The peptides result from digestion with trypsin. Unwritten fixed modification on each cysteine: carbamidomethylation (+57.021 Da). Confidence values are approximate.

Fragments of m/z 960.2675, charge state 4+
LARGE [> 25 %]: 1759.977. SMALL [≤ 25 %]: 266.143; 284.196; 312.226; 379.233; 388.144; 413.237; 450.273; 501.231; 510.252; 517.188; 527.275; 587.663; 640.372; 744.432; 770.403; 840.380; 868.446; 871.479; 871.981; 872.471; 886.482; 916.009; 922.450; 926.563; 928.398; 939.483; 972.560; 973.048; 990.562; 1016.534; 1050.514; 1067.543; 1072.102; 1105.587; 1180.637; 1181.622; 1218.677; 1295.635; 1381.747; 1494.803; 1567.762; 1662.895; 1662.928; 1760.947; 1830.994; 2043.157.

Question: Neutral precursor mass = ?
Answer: 3837.041 Da, from (m/z − 1.00728) × 4.

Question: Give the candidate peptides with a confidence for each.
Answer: AIVENLNNAQLDSNAEVVIAPPALYLDFVKQNLNK
Confidence in the match: confident
Competing matches: n/a

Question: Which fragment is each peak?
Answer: 744.43 [y6], 990.56 [y8], 1105.59 [y9], 1218.68 [y10], 1381.75 [y11], 1494.80 [y12], 1662.93 [y14], 1759.98 [y15], 1830.99 [y16], 916.01 [y16^2], 972.56 [y17^2], 2043.16 [y18], 284.20 [b3], 413.24 [b4], 527.28 [b5], 640.37 [b6], 868.45 [b8], 939.48 [b9], 1067.54 [b10], 1180.64 [b11], 1295.64 [b12], 1567.76 [b15], 871.48 [y15-H2O^2], 871.98 [y15-NH3^2], 510.25 [b5-NH3], 922.45 [b9-NH3], 1050.51 [b10-NH3], 312.23 [internal VVI], 379.23 [internal IAPP], 388.14 [internal DSNA]

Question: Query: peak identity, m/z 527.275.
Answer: mz=527.275; ion=b5; description=the first 5 residues (AIVEN), charge 1+

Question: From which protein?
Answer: Triosephosphate isomerase (SMACR_02004, A0A8S8ZJU5), residues 22 to 56.

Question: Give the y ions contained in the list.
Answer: y6, y8, y9, y10, y11, y12, y14, y15, y16, y17 and y18.

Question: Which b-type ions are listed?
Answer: b3, b4, b5, b6, b8, b9, b10, b11, b12 and b15.